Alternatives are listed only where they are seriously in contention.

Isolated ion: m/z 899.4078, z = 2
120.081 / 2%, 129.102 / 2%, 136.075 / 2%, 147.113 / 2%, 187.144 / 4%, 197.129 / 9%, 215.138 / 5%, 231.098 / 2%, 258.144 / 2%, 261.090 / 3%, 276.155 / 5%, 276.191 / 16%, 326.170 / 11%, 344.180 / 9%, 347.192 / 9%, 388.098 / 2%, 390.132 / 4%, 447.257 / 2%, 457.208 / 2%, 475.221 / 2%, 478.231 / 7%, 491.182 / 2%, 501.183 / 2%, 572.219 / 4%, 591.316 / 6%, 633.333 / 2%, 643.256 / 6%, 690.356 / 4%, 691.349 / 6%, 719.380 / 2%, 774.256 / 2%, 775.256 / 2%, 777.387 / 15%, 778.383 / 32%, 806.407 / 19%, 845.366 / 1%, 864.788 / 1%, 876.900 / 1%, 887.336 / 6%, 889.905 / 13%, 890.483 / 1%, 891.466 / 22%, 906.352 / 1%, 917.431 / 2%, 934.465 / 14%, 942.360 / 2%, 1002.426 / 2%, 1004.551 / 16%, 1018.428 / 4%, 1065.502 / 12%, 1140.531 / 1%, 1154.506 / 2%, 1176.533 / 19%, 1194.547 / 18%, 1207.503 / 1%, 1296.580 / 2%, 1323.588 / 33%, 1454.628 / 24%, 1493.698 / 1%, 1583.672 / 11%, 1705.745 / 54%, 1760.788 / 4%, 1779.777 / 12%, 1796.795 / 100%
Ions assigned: y1 +K = 147.113 | y2 +E = 276.155 | y3 +A = 347.192 | y4 +M = 478.231 | y5 +L = 591.316 | y6 +Q = 719.380 | y7 +S = 806.407 | y8 +Q = 934.465 | y9 +M = 1065.502 | y10 +T(+27.99) = 1194.547 | y11 +E = 1323.588 | y12 +M = 1454.628 | y13 +E = 1583.672 | b2 +LT = 215.138 | b3 +E = 344.180 | b4 +M = 475.221 | b10 = 1207.503 | y1-H2O = 129.102 | y2-H2O = 258.144 | y8-NH3 = 917.431 | y10-H2O = 1176.533 | b2-H2O = 197.129 | b3-H2O = 326.170 | b4-H2O = 457.208 | a2 = 187.144 | internal EME = 390.132 | internal TEME = 491.182
Candidates:
- LTEMET(+27.99)MQSQLMAEK | 90%
Modified residues: formylation on T6 | Elemental formula: C73H124N18O28S3 | Backbone bonds with an ion: 13 of 14 | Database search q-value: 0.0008 | Source protein: Myosin-9 (Myh9, Q8VDD5) | Position in protein: 868-882 | Protein's organism: Mus musculus | Neutral mass: 1796.801 Da

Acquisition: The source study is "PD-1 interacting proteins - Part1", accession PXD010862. The sample is from Mus musculus. The study identifies proteins interacting with the coinhibitory receptor PD-1 in primary mouse CD4+ effector T cells by affinity purification of endogenously Twin-Strep-tagged PD-1 followed by mass spectrometry. Cells from PD-1-OST knock-in mice and from wild-type control mice were left unstimulated or treated with pervanadate for 2, 5 or 15 min, in three independent biological replicates. Proteins were subjected to digestion with trypsin. These spectra were measured on Orbitrap Fusion Lumos. Fragment m/z values are singly charged equivalents where a charge could be assigned, and as recorded otherwise.